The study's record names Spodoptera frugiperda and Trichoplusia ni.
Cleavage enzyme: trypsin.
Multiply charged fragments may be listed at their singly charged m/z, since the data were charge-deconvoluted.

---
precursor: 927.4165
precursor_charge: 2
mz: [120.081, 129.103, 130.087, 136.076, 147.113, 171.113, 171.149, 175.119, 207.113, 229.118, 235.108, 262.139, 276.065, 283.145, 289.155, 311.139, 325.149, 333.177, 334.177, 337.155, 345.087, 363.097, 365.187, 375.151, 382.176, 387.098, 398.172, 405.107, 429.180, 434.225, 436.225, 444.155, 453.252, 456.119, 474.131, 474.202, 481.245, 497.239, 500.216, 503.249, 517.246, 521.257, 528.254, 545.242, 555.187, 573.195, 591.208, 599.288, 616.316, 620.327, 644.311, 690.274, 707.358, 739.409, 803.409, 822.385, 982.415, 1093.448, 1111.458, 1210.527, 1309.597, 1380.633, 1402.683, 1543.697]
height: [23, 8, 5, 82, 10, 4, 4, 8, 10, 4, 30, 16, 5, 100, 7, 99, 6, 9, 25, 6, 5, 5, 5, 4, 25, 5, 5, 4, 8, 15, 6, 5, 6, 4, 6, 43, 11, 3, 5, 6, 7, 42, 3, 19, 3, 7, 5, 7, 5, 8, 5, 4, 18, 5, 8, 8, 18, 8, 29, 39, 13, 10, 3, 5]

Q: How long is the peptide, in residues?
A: It has 16 residues.

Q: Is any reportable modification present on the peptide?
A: Yes. To report: carbamidomethylation on C8.

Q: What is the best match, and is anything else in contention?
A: YFYAVVEC[Carbamidomethyl]DSVSTADK
Match probability: 0.99

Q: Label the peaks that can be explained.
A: 283.145: a2, 311.139: b2, 136.076: imm Y, 474.202: b3, 521.257: y5, 1210.527: y11, 235.108: internal-YA, 1111.458: y10, 334.177: internal-YAV, 382.176: internal-FYA, 120.081: imm F, 545.242: b4, 982.415: y9, 707.358: y7, 262.139: y2, 434.225: y4, 1309.597: y12, 481.245: internal-FYAV, 1380.633: y13, 207.113: internal-YA-CO, 147.113: y1, 333.177: y3, 620.327: y6, 822.385: y8, 129.103: y1-H2O, 1093.448: y10-H2O, 517.246: a4, 503.249: y5-H2O, 644.311: b5, 616.316: a5, 276.065: internal-C[Carbamidomethyl]D, 345.087: internal-C[Carbamidomethyl]DS-H2O, 363.097: internal-C[Carbamidomethyl]DS, 1543.697: y14, 130.087: y1-NH3, 387.098: internal-EC[Carbamidomethyl]D-H2O, 229.118: internal-VE, 171.113: internal-AV, 405.107: internal-EC[Carbamidomethyl]D, 375.151: internal-STAD

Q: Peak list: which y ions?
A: y1, y2, y3, y4, y5, y6, y7, y8, y9, y10, y11, y12, y13 and y14.